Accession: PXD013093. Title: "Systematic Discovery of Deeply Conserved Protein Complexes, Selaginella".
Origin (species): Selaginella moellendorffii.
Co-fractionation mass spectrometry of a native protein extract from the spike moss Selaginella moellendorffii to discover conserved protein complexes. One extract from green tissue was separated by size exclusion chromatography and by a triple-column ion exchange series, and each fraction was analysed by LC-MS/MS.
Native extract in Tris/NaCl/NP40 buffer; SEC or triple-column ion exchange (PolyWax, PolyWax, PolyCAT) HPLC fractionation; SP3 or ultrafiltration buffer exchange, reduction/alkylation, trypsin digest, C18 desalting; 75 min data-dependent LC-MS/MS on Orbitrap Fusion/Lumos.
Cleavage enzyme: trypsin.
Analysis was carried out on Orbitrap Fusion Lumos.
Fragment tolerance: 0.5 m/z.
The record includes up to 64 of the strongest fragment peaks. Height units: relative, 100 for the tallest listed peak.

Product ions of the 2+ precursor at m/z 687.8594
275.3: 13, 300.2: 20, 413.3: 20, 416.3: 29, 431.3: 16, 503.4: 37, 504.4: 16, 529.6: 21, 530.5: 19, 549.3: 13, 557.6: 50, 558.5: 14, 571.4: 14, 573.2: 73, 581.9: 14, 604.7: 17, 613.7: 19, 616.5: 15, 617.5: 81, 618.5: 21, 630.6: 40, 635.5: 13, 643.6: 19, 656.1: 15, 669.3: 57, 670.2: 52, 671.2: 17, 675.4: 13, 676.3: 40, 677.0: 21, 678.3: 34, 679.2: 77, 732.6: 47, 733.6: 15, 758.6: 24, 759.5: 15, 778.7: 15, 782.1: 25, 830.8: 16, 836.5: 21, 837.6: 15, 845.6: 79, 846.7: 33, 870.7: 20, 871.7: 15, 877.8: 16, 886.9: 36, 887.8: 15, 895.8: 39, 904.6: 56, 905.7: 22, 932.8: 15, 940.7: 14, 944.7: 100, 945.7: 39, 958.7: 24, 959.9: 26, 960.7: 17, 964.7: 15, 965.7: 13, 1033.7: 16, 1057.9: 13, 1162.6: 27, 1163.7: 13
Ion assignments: 275.3: y2+ +KK, 617.5: y6+, 732.6: y7+ +D, 845.6: y8+ +L, 944.7: y9+ +V, 1057.9: y10+ +I, 529.6: y10++, 573.2: y11++ +S, 630.6: y12++ +D, 431.3: b4+, 643.6: b6+ +VL, 758.6: b7+ +D, 300.2: b3-H2O+, 413.3: b4-H2O+, 679.2: prec-H2O++, 618.5: y6+ M+1, 733.6: y7+ M+1, 759.5: b7+ M+1, 846.7: y8+ M+1, 945.7: y9+ M+1
Possible identities: {"DDSIVLDGLGDKK": 0.99}
Modifications: none
Elemental formula: C58H99N15O23
Theoretical neutral mass: 1373.7038 Da
Error: +0.3 ppm
Share of listed intensity explained: 43%
Backbone bonds with an ion: 8 of 12
Neutral mass: 1373.704 Da